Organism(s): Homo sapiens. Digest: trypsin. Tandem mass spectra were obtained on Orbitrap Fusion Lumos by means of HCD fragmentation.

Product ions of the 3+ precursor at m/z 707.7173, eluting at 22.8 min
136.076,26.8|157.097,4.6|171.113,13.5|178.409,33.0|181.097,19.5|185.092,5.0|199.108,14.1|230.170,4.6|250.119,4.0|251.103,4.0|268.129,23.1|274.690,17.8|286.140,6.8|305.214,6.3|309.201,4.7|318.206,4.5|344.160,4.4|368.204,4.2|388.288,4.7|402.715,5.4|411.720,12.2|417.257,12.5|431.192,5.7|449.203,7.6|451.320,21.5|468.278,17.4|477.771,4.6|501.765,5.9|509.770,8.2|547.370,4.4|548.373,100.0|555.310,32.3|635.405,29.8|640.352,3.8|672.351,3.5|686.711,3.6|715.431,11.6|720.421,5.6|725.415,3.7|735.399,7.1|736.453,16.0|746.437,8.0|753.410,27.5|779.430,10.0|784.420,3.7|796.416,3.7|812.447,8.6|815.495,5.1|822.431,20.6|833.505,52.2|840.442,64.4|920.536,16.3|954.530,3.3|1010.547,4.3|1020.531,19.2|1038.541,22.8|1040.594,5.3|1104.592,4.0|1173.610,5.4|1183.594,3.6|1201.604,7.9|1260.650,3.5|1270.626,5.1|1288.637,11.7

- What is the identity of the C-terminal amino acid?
  Lysine, symbol K.

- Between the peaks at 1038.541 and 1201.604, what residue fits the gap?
  The separation is 163.063, consistent with tyrosine (Y) at residue mass 163.063.

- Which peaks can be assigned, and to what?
  y1 +K[TMTpro] at 451.320 | y2 +P at 548.373 | y2(2+) at 274.690 | y3 +S at 635.405 | y3(2+) at 318.206 | y4 +T at 736.453 | y5 +P at 833.505 | y5(2+) at 417.257 | y6 +S at 920.536 | y11(2+) at 735.399 | b1 +[TMTpro]-Y at 468.278 | b2 +S at 555.310 | b4 +PT at 753.410 | b5 +S at 840.442 | b7 +PT at 1038.541 | b8 +Y at 1201.604 | b9 +S at 1288.637 | y3-18(2+) at 309.201 | y5-18 at 815.495 | b5-18 at 822.431 | b7-18 at 1020.531 | b8-18 at 1183.594 | b9-18 at 1270.626 | a4 at 725.415 | a5 at 812.447 | a7 at 1010.547 | a8 at 1173.610 | a9 at 1260.650 | int SP-28 at 157.097 | int PT-28 at 171.113 | int PT-18 at 181.097 | int SP at 185.092 | int PT at 199.108 | int YS at 251.103 | int SPT-18 at 268.129 | int SPT at 286.140 | int SPTY at 449.203 | immonium Y at 136.076 | cleaved tag at 305.214

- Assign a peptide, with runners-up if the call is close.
  1. [TMTpro]-YSPTSPTYSPTSPK[TMTpro] [99%]

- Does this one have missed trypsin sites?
  None.

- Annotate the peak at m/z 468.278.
  That peak, m/z 468.278, is b1: the first residue (Y), charge 1+.

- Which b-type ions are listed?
  b1, b2, b4, b5, b7, b8 and b9.

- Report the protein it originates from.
  DNA-directed RNA polymerase II subunit RPB1 (POLR2A, P24928), residues 1909 to 1922.